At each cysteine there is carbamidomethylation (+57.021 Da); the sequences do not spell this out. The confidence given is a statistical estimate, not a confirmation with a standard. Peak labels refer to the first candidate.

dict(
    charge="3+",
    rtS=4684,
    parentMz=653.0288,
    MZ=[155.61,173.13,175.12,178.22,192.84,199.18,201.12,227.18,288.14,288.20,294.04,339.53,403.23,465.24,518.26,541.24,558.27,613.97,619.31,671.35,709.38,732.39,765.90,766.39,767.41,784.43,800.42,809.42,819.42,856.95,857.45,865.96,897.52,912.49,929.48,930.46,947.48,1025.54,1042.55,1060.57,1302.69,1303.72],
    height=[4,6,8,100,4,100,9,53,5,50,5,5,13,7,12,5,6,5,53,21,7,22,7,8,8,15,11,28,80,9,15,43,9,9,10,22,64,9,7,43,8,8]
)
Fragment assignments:
y1 +R: 175.12
y2 +L: 288.20
y3 +D: 403.23
y4 +D: 518.26
y5 +T: 619.31
y6 +L: 732.39
y7 +S: 819.42
y8 +Q: 947.48
y9 +L: 1060.57
y12^2 +NNK(gg): 765.90
y13^2 +S: 809.42
y14^2 +I: 865.96
b2 +LI: 227.18
b7: 897.52
y8-H2O: 929.48
y8-NH3: 930.46
y8-H2O^2: 465.24
y9-H2O: 1042.55
y14-H2O^2: 856.95
y14-NH3^2: 857.45
a2: 199.18
IS-CO internal: 173.13
IS internal: 201.12
SNNK(gg) internal: 558.27
Candidate: LIISNNK(gg)LQSLTDDLR - 99%
Mods: a diglycine remnant of ubiquitin on K7 | Molecular formula: C83H145N25O29 | Error: +0.3 ppm | Source protein: Leucine-rich repeat-containing protein 40 (LRRC40, Q9H9A6) | Neutral mass: 1956.065 Da

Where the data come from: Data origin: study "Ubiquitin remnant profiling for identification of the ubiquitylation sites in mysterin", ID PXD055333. Species of origin: Homo sapiens. Experimental condition: strain: HEK293T; material: cells; extract: K-ε-GG ubiquitin remnant peptide enrichment. Proteins were cut into peptides with trypsin. Spectra were acquired by HCD fragmentation; the instrument was Orbitrap Fusion Lumos.